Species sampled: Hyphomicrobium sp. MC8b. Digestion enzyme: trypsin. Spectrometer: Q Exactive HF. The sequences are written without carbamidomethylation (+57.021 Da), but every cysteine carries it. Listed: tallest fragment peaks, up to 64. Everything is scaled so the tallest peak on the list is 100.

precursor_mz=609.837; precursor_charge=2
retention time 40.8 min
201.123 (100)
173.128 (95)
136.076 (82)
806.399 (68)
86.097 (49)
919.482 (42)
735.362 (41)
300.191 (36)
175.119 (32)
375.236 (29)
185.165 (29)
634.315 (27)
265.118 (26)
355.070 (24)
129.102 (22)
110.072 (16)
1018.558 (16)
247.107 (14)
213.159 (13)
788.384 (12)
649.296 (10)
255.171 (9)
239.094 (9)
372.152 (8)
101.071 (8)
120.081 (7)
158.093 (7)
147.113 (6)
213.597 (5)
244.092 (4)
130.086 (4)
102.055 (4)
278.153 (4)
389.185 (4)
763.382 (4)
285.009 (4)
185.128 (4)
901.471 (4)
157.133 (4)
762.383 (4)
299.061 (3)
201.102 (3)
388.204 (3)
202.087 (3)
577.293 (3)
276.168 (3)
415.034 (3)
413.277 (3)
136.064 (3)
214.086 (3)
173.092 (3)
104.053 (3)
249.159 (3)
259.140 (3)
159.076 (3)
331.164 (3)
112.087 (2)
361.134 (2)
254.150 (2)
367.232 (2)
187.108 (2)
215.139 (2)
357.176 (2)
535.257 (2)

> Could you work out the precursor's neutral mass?
First m/z − 1.00728, then × 2: 1217.659 Da.

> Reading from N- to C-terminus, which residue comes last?
Arginine (R)

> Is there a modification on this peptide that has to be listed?
None to report.

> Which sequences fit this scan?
{"SIVIATGSDVTR": "99%"}

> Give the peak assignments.
175.119 is y(1) | 276.168 is y(2) | 375.236 is y(3) | 577.293 is y(5) | 634.315 is y(6) | 735.362 is y(7) | 806.399 is y(8) | 919.482 is y(9) | 1018.558 is y(10) | 201.123 is b(2) | 300.191 is b(3) | 413.277 is b(4) | 158.093 is y(1)-NH3 | 259.140 is y(2)-NH3 | 788.384 is y(8)-H2O | 901.471 is y(9)-H2O | 173.128 is a(2) | 157.133 is int. IA-CO | 159.076 is int. TG | 173.092 is int. AT | 185.128 is int. IA | 185.165 is int. IV-CO | 213.159 is int. IV | 361.134 is int. TGSD | 86.097 is imm L/I | 112.087 is imm R-NH3

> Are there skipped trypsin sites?
No missed sites.